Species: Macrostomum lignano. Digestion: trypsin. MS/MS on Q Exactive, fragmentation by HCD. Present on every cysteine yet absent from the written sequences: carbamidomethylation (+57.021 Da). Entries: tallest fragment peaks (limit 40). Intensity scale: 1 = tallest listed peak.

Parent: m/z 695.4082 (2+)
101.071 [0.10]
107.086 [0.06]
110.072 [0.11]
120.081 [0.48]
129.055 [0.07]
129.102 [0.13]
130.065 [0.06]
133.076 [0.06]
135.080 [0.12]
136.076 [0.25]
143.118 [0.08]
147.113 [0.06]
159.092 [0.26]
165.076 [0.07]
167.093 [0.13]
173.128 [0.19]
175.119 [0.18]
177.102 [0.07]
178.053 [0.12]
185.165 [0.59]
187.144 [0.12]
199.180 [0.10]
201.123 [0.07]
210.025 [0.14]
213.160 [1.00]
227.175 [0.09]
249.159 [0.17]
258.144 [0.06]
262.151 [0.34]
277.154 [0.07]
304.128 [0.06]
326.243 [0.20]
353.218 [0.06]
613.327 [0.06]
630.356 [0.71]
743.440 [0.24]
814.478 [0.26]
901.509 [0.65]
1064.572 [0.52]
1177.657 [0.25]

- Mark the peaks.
  y1 175.119
y6 630.356
y7 743.440
y8 814.478
y9 901.509
y10 1064.572
y11 1177.657
b2 213.160
b3 326.243
y6-NH3 613.327
a2 185.165
int(TV-CO) 173.128
int(LL-CO) 199.180
int(TV) 201.123
int(LL) 227.175
int(LY-CO) 249.159
int(TVG) 258.144
int(LY) 277.154
immonium Y 136.076

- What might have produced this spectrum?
  VLLYSALPTVGTR (confidence 99%)

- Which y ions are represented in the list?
  y1, y6, y7, y8, y9, y10 and y11.

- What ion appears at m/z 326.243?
  m/z 326.243 = b3; the first 3 residues (VLL), charge 1+.

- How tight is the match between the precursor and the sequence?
  Taking 695.4087 as the calculated m/z, the error equals -0.6 ppm.